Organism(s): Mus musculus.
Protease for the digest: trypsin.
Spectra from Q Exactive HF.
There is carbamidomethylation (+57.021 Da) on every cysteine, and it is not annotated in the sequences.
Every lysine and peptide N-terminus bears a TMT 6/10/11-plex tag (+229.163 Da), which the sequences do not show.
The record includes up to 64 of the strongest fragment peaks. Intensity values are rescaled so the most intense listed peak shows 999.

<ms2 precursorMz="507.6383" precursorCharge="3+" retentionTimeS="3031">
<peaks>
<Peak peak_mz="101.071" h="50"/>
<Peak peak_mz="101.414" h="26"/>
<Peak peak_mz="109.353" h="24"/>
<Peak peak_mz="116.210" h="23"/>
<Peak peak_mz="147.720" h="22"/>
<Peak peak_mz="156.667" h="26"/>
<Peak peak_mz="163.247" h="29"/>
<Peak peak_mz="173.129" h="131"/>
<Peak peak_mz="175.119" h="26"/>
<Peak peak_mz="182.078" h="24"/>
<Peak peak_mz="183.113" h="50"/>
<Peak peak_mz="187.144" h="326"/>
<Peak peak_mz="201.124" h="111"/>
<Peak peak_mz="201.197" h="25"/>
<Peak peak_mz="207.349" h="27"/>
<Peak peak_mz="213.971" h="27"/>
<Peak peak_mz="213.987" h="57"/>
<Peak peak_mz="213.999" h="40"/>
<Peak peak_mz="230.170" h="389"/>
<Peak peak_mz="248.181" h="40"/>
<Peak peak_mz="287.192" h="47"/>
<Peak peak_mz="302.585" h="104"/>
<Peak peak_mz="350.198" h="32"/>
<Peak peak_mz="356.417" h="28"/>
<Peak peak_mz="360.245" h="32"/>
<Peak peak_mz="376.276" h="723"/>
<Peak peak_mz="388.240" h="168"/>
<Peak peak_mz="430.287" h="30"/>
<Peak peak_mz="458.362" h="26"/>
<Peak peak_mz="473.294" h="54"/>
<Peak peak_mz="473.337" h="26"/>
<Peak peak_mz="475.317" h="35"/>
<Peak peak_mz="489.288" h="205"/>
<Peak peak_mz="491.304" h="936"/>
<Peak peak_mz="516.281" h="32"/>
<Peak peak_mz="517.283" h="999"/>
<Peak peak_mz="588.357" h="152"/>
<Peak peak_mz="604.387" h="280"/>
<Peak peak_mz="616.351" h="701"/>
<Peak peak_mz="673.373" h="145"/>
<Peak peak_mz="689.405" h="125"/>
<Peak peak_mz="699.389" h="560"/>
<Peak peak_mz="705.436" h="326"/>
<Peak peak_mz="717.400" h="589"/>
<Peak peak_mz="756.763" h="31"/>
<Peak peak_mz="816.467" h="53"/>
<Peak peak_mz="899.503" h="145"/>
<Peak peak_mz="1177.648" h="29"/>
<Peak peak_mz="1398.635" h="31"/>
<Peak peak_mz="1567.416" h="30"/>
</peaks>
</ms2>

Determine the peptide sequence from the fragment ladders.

Precursor: m/z 507.6383; charge: 3+; neutral mass: 1519.893 Da.

y ladder from the C-terminus, baseline water + proton = 19.018:
y1 376.276: +357.258 = K(+229.16)
y2 491.304: +115.028 = D
y3 604.387: +113.083 = L/I
y4 705.436: +101.049 = T
Last y ion to MH+: 815.46 = a stretch of undetermined residues

b series | from N-terminus | start H+ (1.007):
b1 287.192: +286.185 = G with the terminal +229.16
b2 388.240: +101.048 = T
b3 517.283: +129.043 = E
b4 616.351: +99.068 = V
b5 717.400: +101.049 = T
b6 816.467: +99.067 = V

It matches GTEVTVTIDK, which is 1519.886 Da by calculation. The steps do not tell L from I, so the letters chosen there are not shown by the ladders.

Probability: 99%
Fragment annotation: 173.129 = internal-VT-CO, 183.113 = internal-VT-H2O, 201.124 = internal-VT, 230.170 = tag ion, 287.192 = b1, 360.245 = a2, 376.276 = y1, 388.240 = b2, 473.294 = y2-H2O, 489.288 = a3, 491.304 = y2, 517.283 = b3, 588.357 = a4, 604.387 = y3, 616.351 = b4, 689.405 = a5, 699.389 = b5-H2O, 705.436 = y4, 717.400 = b5, 816.467 = b6, 899.503 = b7-H2O